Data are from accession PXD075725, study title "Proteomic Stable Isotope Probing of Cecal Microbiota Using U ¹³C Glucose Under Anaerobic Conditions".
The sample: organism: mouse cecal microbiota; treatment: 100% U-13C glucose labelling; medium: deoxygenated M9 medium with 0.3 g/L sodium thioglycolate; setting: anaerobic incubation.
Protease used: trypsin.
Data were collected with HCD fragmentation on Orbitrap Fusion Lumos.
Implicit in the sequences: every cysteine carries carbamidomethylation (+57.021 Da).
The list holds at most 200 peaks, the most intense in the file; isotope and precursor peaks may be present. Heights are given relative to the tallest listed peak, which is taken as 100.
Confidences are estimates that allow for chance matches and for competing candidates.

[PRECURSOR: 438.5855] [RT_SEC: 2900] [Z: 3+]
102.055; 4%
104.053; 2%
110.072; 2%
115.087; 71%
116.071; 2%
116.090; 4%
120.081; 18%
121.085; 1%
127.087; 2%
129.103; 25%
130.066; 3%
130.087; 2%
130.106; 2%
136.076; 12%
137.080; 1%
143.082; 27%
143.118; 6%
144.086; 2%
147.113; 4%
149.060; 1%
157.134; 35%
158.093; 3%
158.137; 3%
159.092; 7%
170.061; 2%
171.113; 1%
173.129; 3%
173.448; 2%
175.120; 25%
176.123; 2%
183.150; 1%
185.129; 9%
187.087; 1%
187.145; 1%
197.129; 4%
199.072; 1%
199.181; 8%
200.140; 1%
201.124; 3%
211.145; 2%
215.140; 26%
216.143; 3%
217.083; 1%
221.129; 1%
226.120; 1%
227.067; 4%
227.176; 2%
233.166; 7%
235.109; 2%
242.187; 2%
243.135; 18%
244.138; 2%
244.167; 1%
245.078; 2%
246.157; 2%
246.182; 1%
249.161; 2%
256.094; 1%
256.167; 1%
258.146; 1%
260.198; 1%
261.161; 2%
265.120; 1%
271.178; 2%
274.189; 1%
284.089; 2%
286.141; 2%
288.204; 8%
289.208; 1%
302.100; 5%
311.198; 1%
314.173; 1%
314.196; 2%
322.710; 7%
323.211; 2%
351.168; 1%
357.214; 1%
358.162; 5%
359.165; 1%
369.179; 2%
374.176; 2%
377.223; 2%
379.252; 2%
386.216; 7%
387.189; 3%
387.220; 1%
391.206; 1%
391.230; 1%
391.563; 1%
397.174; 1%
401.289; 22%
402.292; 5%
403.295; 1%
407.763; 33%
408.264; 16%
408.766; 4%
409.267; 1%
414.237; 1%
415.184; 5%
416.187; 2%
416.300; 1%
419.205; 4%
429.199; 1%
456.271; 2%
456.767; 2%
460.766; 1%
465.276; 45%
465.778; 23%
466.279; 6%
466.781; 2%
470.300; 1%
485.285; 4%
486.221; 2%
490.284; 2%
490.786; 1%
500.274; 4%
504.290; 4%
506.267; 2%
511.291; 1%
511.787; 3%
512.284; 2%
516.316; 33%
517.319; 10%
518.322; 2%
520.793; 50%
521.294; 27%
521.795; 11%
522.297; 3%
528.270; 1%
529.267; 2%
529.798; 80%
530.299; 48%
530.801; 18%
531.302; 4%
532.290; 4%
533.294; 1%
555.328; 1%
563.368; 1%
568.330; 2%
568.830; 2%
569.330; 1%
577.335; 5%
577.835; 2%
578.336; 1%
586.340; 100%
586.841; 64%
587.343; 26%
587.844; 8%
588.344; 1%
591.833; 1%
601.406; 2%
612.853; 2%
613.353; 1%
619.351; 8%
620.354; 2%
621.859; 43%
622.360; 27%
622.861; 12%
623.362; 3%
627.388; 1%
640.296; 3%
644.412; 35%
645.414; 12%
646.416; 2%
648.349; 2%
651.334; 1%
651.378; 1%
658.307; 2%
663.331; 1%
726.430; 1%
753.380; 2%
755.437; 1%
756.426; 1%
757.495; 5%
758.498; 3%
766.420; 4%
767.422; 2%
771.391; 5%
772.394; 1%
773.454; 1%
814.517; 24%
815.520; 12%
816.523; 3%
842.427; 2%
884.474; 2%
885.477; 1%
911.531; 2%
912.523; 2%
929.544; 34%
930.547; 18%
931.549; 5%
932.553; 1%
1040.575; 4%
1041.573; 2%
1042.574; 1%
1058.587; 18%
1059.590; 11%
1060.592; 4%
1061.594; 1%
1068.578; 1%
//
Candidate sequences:
* AAIEN(deam)GLKDIIR - 0.99
Chemical formula: C57H100N16O19
Calculated monoisotopic mass: 1312.7351 Da
Error: -0.3 ppm
Backbone bonds with an ion: 11 of 11
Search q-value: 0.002
Precursor neutral mass: 1312.735 Da
Fragment matches: y10++ (586.340) | y9++ (529.798) | a2 (115.087) | y10++ iso1 (586.841) | y9-H2O++ (520.793) | y9++ iso1 (530.299) | y8++ (465.276) | y11++ (621.859) | y5 (644.412) | internal AI-CO (157.134) | y8 (929.544) | y7++ (407.763) | y4 (516.316) | b2 (143.082) | y11++ iso1 (622.360) | y9-H2O++ iso1 (521.294) | internal IE-CO (215.140) | y10++ iso2 (587.343) | y1 (175.120) | y7 (814.517) | y8++ iso1 (465.778) | y3 (401.289) | y9++ iso2 (530.801) | y9 (1058.587) | internal IE (243.135) | y8 iso1 (930.547) | y7++ iso1 (408.264) | y11++ iso2 (622.861) | y5 iso1 (645.414) | y7 iso1 (815.520) | y9-H2O++ iso2 (521.795) | y9 iso1 (1059.590) | y4 iso1 (517.319) | internal AI (185.129) | y10++ iso3 (587.844) | internal II-CO (199.181) | y2 (288.204) | y5++ (322.710) | y8++ iso2 (466.279) | internal GL-CO (143.118) | y8 iso2 (931.549) | y6 (757.495) | internal IEN(deam)G (415.184) | y3 iso1 (402.292) | internal IEN(deam) (358.162) | y10-H2O++ (577.335) | internal EN(deam)G (302.100) | y9++ iso3 (531.302) | internal EN(deam)-H2O (227.067) | y9-H2O (1040.575) | a2 iso1 (116.090) | y7++ iso2 (408.766) | imm E (102.055) | y9 iso2 (1060.592) | y11++ iso3 (623.362) | y9-H2O++ iso3 (522.297) | internal AI-CO iso1 (158.137) | y6 iso1 (758.498) | y7 iso2 (816.523) | y1-NH3 (158.093) | internal IE-CO iso1 (216.143) | y8-NH3 (912.523) | y5 iso2 (646.416) | y8-H2O++ (456.271) | y5-NH3++ (314.196) | internal EN(deam) (245.078) | y8-NH3++ (456.767) | internal EN(deam)G-H2O (284.089) | y9-H2O iso1 (1041.573) | y8++ iso3 (466.781) | y11-H2O++ (612.853) | y5++ iso1 (323.211) | y1 iso1 (176.123) | internal IE iso1 (244.138) | y10-H2O++ iso1 (577.835) | internal N(deam)GL (286.141) | internal LK (242.187) | y6++ (379.252) | y2-NH3 (271.178) | internal II (227.176) | y4 iso2 (518.322) | internal IEN(deam)G iso1 (416.187) | b2 iso1 (144.086) | y8-H2O (911.531) | y8 iso3 (932.553) | y11-H2O++ iso1 (613.353) | y10+++ (391.230) | b3 (256.167) | internal LKDI (470.300) | internal GL (171.113) | y10+++ iso1 (391.563) | y9-H2O iso2 (1042.574) | internal AIE (314.173) | y3 iso2 (403.295) | internal N(deam)GLK (414.237) | internal EN(deam)-CO (217.083) | internal IEN(deam) iso1 (359.165) | y7++ iso3 (409.267) | b8-NH3++ (391.206) | y5-NH3 (627.388) | internal AIEN(deam) (429.199) | y9 iso3 (1061.594) | y2 iso1 (289.208) | y10-H2O++ iso2 (578.336) | internal LKD (357.214)